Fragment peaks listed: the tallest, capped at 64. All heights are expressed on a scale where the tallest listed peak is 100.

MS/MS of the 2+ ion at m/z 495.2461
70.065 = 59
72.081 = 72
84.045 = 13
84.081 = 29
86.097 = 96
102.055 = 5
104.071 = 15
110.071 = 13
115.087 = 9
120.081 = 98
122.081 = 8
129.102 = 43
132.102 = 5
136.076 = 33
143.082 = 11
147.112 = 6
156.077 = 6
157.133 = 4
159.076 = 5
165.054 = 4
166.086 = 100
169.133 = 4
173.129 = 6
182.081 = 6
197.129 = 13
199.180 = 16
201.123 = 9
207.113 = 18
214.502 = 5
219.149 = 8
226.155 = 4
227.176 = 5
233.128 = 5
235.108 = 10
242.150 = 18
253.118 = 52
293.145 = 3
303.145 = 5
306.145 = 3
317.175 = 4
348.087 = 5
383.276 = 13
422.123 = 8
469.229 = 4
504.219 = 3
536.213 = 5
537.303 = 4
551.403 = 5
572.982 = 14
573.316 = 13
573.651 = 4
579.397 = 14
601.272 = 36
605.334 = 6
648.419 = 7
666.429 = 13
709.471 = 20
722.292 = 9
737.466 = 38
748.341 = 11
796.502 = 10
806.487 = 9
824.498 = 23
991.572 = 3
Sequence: AAVFPSNHF
Probability: 0.99
Lower-ranked matches: none close
Modifications: none
Formula: C47H64N12O12
Calculated monoisotopic mass: 988.4767 Da
Intensity explained: 39%
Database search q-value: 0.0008
Protein match: Large neutral amino acids transporter small subunit 3 (SLC43A1, O75387)
Protein's organism: Homo sapiens
Precursor neutral mass: 988.478 Da
Order taken from the database: S6-N7
Fragment annotation:
| m/z | ion |
|---|---|
| 166.09 | y1 |
| 303.15 | y2 |
| 504.22 | y4 |
| 601.27 | y5 |
| 748.34 | y6 |
| 143.08 | b2 |
| 242.15 | b3 |
| 115.09 | a2 |
| 70.07 | imm P |
| 72.08 | imm V |
| 110.07 | imm H |
| 120.08 | imm F |

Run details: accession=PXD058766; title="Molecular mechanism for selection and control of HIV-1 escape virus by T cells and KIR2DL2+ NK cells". Species in the dataset: Homo sapiens and Human immunodeficiency virus 1. Sample details: strain: CD4.221-C*12:02; material: B lymphoblastoid cells; treatment: HIV-1 NL4-3 PolV472A infection; genotype: virus Pol V472A mutant; time: 3 days post infection; extract: HLA class I peptides (W6/32 immunoprecipitation); fraction: odd fraction pool. Keep in mind that nobody digested this sample with a protease before measuring it. MS/MS acquired on Q Exactive HF.